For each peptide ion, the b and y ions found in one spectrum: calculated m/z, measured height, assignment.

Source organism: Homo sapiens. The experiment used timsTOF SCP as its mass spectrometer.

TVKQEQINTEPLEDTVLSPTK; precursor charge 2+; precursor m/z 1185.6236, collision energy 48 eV
  345.213 / 87 <y3>
  432.245 / 92 <y4>
  644.398 / 20 <y6>
  714.378 / 100 <b6>
  745.445 / 71 <y7>
  827.462 / 69 <b7>
  1171.595 / 42 <b10>

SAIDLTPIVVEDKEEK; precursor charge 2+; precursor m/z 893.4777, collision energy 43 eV
  272.160 / 24 <b3>
  387.187 / 90 <b4>
  500.271 / 100 <b5>
  533.293 / 44 <y4>
  601.319 / 67 <b6>
  648.320 / 28 <y5>
  698.372 / 18 <b7>
  777.362 / 22 <y6>
  811.456 / 32 <b8>
  876.431 / 35 <y7>
  975.499 / 25 <y8>
  1088.583 / 21 <y9>
  1185.636 / 24 <y10>
  1286.684 / 18 <y11>
  1399.768 / 11 <y12>
  1627.879 / 22 <y14>

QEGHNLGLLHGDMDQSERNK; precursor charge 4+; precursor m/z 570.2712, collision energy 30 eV
  381.199 / 89 <y6++>
  504.232 / 84 <y8++>
  546.299 / 62 <y4>
  561.746 / 61 <y9++>
  566.232 / 71 <b5>
  578.797 / 44 <b11++>
  590.257 / 89 <y10++>
  633.331 / 57 <y5>
  658.786 / 93 <y11++>
  679.316 / 52 <b6>
  736.337 / 18 <b7>
  759.344 / 70 <b14++>
  761.390 / 52 <y6>
  771.870 / 82 <y13++>
  800.381 / 52 <y14++>
  823.373 / 60 <b15++>
  849.421 / 26 <b8>
  876.417 / 60 <y7>
  962.505 / 100 <b9>
  1007.457 / 53 <y8>
  1179.506 / 37 <y10>